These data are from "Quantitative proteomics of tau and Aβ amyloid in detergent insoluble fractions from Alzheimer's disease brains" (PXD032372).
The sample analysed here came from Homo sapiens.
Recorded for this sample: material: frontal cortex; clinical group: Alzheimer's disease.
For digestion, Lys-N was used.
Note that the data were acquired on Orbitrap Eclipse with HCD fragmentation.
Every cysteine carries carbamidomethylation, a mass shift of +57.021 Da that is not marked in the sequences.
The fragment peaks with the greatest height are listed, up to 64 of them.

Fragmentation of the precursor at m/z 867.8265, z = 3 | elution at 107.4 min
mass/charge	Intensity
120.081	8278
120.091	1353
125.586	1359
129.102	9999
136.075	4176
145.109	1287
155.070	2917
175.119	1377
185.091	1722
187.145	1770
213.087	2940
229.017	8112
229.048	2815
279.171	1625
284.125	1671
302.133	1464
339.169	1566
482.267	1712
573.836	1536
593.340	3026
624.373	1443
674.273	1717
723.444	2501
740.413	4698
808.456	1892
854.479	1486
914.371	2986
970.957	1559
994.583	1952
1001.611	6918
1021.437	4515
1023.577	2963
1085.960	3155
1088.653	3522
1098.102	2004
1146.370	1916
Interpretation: KLPN[+0.9840]GLVIASLENYSPVSRIGLFI (0.80)
Assigned peaks: 120.081 is imm. F, 136.075 is imm. Y, 279.171 is y2, 624.373 is b6, 723.444 is b7, 994.583 is b10, 1001.611 is y9, 1088.653 is y10